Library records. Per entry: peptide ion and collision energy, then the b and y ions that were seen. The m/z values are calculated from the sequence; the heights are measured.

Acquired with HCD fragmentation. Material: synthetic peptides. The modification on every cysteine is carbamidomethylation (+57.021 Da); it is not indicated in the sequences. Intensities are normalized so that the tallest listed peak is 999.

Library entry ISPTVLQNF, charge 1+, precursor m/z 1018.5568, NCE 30
166.086	193	y1+
201.123	180	b2+
280.129	361	y2+
298.176	927	b3+
399.224	241	b4+
408.188	277	y3+
498.292	999	b5+
521.272	241	y4+
611.376	421	b6+
739.435	180	b7+
818.441	590	y7+
853.478	84	b8+

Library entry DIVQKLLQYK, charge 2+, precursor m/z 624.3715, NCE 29
147.113	200	y1+
229.118	999	b2+
328.187	320	b3+
456.245	200	b4+
460.782	160	y7++
510.316	909	y8++
566.858	90	y9++
792.498	739	y6+
920.556	889	y7+
1019.625	759	y8+

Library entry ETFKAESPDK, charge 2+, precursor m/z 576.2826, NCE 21
147.113	709	y1+
231.098	150	b2+
359.193	340	y3+
446.225	969	y4+
461.237	939	y8++
511.761	619	y9++
575.267	559	y5+
646.304	999	y6+
706.341	869	b6+
774.399	420	y7+
793.373	160	b7+
921.468	649	y8+
1005.452	949	b9+

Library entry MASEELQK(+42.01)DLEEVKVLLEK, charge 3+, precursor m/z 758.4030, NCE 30
147.113	80	y1+
203.085	370	b2+
276.155	100	y2+
290.117	100	b3+
389.239	110	y3+
414.781	30	y7++
419.159	50	b4+
479.303	20	y8++
502.324	120	y4+
543.824	30	y9++
548.202	40	b5+
600.366	80	y10++
601.392	90	y5+
657.879	220	y11++
661.286	30	b6+
729.487	130	y6+
742.932	350	y12++
806.961	390	y13++
828.555	70	y7+
863.503	559	y14++
928.025	450	y15++
957.598	110	y8+
959.450	10	b8+
992.546	220	y16++
1036.062	999	y17++
1071.581	450	y18++
1074.477	10	b9+
1086.641	100	y9+
1199.725	90	y10+
1314.751	160	y11+
1484.857	90	y12+
1612.916	20	y13+

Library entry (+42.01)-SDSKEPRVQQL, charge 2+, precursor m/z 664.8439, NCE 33
132.102	20	y1+
245.077	30	b2+
260.160	30	y2+
332.109	60	b3+
388.219	10	y3+
460.204	50	b4+
471.238	10	b8++
499.293	60	y8++
535.267	40	b9++
542.809	90	y9++
589.246	180	b5+
599.297	70	b10++
600.323	70	y10++
643.389	30	y5+
740.441	999	y6+
842.400	20	b7+
869.484	380	y7+
941.469	20	b8+
997.579	100	y8+
1069.527	80	b9+
1084.611	40	y9+

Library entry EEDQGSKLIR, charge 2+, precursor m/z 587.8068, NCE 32
175.119	350	y1+
259.092	120	b2+
288.203	200	y2+
337.221	40	y6++
374.119	40	b3+
401.251	140	y7++
401.287	220	y3+
458.764	470	y8++
502.178	10	b4+
523.285	170	y9++
529.382	170	y4+
616.414	220	y5+
673.436	999	y6+
801.494	310	y7+
887.411	40	b8+
916.521	539	y8+
1000.495	30	b9+
1045.564	40	y9+

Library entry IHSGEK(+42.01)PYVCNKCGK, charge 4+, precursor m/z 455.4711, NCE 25
147.113	20	y1+
204.134	10	y2+
251.150	100	b2+
338.182	20	b3+
347.680	110	b6++
364.165	20	y3+
375.844	170	y9+++
432.546	30	y10+++
433.205	60	y7++
514.736	110	y8++
524.246	90	b5+
563.263	999	y9++
606.303	20	y5+
648.315	10	y10++
694.352	60	b6+
766.333	40	y6+
865.402	60	y7+
1028.465	20	y8+

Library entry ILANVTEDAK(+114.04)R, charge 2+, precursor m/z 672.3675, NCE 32
175.119	80	y1+
227.175	350	b2+
298.213	70	b3+
412.255	80	b4+
488.294	140	y3+
511.324	50	b5+
523.765	20	y8++
559.283	30	y9++
603.321	110	y4+
615.826	30	y10++
732.363	220	y5+
833.411	999	y6+
932.480	260	y7+
1046.522	330	y8+
1117.560	609	y9+
1230.644	70	y10+

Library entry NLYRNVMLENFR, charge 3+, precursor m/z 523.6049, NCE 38
175.119	240	y1+
228.134	70	b2+
322.187	80	y2+
331.174	20	b5++
339.682	10	y5++
380.709	20	b6++
391.198	10	b3+
436.230	360	y3+
565.273	569	y4+
589.809	100	y9++
661.342	450	b5+
671.340	859	y10++
678.357	999	y5+
727.882	130	y11++
760.410	270	b6+
809.397	350	y6+
891.451	120	b7+
908.466	50	y7+
1004.535	10	b8+
1022.509	90	y8+

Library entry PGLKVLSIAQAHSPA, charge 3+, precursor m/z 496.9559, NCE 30
155.081	160	b2+
187.108	999	y2+
268.166	130	b3+
274.140	290	y3+
304.710	120	b6++
305.651	60	y6++
341.169	190	y7++
348.226	110	b7++
396.261	260	b4+
397.711	40	y8++
404.768	100	b8++
411.199	180	y4+
440.287	40	b9++
482.236	260	y5+
495.329	170	b5+
504.316	60	b10++
539.835	30	b11++
608.413	120	b6+
610.294	300	y6+
651.880	180	b13++
667.893	10	y13++
681.331	719	y7+
695.445	519	b7+
794.416	90	y8+
808.529	150	b8+
879.566	60	b9+
881.448	120	y9+
994.532	20	y10+
1007.625	20	b10+
1078.662	80	b11+
1093.600	20	y11+

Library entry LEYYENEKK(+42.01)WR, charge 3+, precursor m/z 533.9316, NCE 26
243.134	140	b2+
361.198	20	y2+
451.746	20	y6++
516.267	60	y7++
531.304	20	y3+
597.799	170	y8++
659.399	20	y4+
679.330	999	y9++
743.852	330	y10++
788.441	10	y5+
902.484	20	y6+
1031.527	30	y7+

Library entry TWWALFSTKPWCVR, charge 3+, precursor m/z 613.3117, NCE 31
175.119	110	y1+
288.134	440	b2+
359.179	30	y5++
423.226	30	y6++
434.218	20	y3+
474.214	30	b3+
517.266	70	y8++
545.251	40	b4+
590.800	240	y9++
620.297	30	y4+
647.342	300	y10++
682.861	470	y11++
717.350	569	y5+
775.900	999	y12++
845.445	70	y6+
868.940	30	y13++
946.493	80	y7+
1033.525	190	y8+
1180.593	90	y9+
1293.677	30	y10+

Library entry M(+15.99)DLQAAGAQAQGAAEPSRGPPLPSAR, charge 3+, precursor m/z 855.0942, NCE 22
263.070	220	b2+
376.154	360	b3+
430.241	10	y4+
504.212	270	b4+
567.823	130	y11++
575.249	250	b5+
632.344	60	y12++
646.286	230	b6+
667.862	40	y13++
703.308	40	b7+
731.892	120	y15++
774.345	60	b8+
795.921	100	y16++
831.440	200	y17++
895.469	220	y18++
902.404	40	b9+
930.987	200	y19++
959.498	999	y20++
973.441	30	b10+
995.017	849	y21++
1030.535	819	y22++
1067.521	20	b22++
1094.565	599	y23++
1101.499	20	b11+
1151.107	90	y24++
1208.620	30	y25++
1229.558	10	b13+
1300.595	10	b14+
1429.638	30	b15+

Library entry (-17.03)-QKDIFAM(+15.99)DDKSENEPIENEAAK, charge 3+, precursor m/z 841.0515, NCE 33
147.113	220	y1+
218.150	270	y2+
240.134	470	b2+
289.187	230	y3+
355.161	999	b3+
418.230	90	y4+
436.230	170	y8++
468.245	350	b4+
532.273	230	y5+
615.314	130	b5+
639.787	10	b11++
661.315	290	y6+
686.351	70	b6+
704.308	30	b12++
729.857	50	y13++
761.330	20	b13++
774.399	120	y7+
787.371	40	y14++
825.851	30	b14++
844.884	30	y15++
871.452	769	y8+
874.378	10	b15++
918.402	40	y16++
948.413	20	b8+
953.920	70	y17++
995.441	60	b17++
1000.495	90	y9+
1027.455	60	y18++
1063.440	30	b9+
1114.537	100	y10+
1243.580	50	y11+
1330.612	130	y12+
1458.707	20	y13+
1573.734	20	y14+